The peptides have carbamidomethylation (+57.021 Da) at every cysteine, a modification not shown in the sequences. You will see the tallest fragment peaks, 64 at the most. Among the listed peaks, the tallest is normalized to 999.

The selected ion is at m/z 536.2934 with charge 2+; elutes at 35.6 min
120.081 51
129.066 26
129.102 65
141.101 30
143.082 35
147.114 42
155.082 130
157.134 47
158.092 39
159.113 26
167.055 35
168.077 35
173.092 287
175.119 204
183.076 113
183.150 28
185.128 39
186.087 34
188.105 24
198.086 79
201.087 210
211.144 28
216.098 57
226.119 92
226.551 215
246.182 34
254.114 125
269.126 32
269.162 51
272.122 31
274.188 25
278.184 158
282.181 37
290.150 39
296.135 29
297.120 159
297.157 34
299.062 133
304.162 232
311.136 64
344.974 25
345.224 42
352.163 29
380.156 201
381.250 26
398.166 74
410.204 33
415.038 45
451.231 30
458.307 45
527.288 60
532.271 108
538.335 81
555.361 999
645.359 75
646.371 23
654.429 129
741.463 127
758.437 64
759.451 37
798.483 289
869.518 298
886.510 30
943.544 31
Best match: QGQLIIDER
Probability: 99%
Close rivals: nothing close
Formula: C45H78N14O16
Mass error: +0.2 ppm
Explained intensity: 18%
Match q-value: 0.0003
Precursor neutral mass: 1070.572 Da
Peak assignments: y1 (175.119), y2 (304.162), y4 (532.271), y5 (645.359), y6 (758.437), y7 (886.510), b2 (186.087), b2-H2O (168.077), b3-H2O (296.135), b3-NH3 (297.120), b4-NH3 (410.204), a2 (158.092), prec-H2O²⁺ (527.288)
Likely interfering peptide: EAAGSVPLAVR, charge 2, m/z 535.30; its peaks: b2 (201.087), b3 (272.122), y2 (274.188), y3 (345.224), y4 (458.307), y5 (555.361), y6 (654.429), y7 (741.463), y8 (798.483), y9 (869.518)

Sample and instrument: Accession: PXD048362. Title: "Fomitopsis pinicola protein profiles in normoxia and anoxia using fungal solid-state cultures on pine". organism=Fomitopsis pinicola. Cleaved with trypsin. Spectra were acquired on Orbitrap Exploris 480.